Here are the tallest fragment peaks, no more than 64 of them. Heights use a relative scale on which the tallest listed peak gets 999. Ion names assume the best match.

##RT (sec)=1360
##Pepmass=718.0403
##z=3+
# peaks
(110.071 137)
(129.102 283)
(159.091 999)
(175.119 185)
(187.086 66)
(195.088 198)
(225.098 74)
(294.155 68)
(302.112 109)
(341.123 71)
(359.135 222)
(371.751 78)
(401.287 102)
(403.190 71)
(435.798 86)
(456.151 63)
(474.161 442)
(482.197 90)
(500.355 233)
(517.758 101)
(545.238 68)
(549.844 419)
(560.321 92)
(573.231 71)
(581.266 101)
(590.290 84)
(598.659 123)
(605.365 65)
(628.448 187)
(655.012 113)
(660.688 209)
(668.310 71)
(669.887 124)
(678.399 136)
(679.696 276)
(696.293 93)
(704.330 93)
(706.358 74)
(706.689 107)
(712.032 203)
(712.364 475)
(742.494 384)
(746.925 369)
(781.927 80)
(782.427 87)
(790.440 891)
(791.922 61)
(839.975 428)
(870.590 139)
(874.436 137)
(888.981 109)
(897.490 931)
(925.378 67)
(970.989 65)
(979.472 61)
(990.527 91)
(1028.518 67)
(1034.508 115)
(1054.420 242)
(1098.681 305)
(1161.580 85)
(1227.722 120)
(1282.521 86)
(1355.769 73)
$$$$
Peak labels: y1 +R = 175.119, y3 +LL = 401.287, y4 +V = 500.355, y5 +K = 628.448, y6 +N = 742.494, y6++ = 371.751, y7 +K = 870.590, y7++ = 435.798, y9 +PM = 1098.681, y9++ = 549.844, y10 +E = 1227.722, y11++ +Q = 678.399, y12++ +H = 746.925, y13++ +S = 790.440, y14++ +V = 839.975, y15++ +D = 897.490, y15+++ = 598.659, y16++ +W = 990.527, y16+++ = 660.688, y17+++ +G = 679.696, b3 +DGW = 359.135, b4 +D = 474.161, b5 +V = 573.231, b8 +SHQ = 925.378, b9 +E = 1054.420, b11 +PM = 1282.521, y10-H2O++ = 605.365, y11-NH3++ = 669.887, y13-NH3++ = 781.927, y15-NH3++ = 888.981, b3-H2O = 341.123, b4-H2O = 456.151, a5 = 545.238, precursor-H2O+++ = 712.032, precursor-NH3+++ = 712.364, internal SH = 225.098, internal WD = 302.112, internal SHQE = 482.197, imm. H = 110.071, imm. W = 159.091, y13-NH3++ isotope = 782.427
Call: DGWDVSHQEPMKNKVLLR (0.99)
Chemical formula: C94H150N28O28S
Theoretical neutral mass: 2151.0895 Da
Precursor mass error: +4.4 ppm
Bonds covered: 15 of 17
From protein: Non-specific serine/threonine protein kinase (Amuc_1769, B2UMN1)
Position in protein: 488-505
Species: Akkermansia muciniphila
Order not shown by the fragments: P10-M11
Likely also present: GHVNYPHWSTVGLNGGGGGTGK [z=3] - b2 = 195.088, b3 = 294.155, y8 = 590.290, y9 = 704.330, y11 = 874.436, y14 = 1161.580

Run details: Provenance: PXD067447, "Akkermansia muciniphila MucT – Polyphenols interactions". Derived from Akkermansia muciniphila ATCC BAA-835. Proteolytic enzyme: trypsin. Which instrument and fragmentation? Orbitrap Exploris 480 and HCD.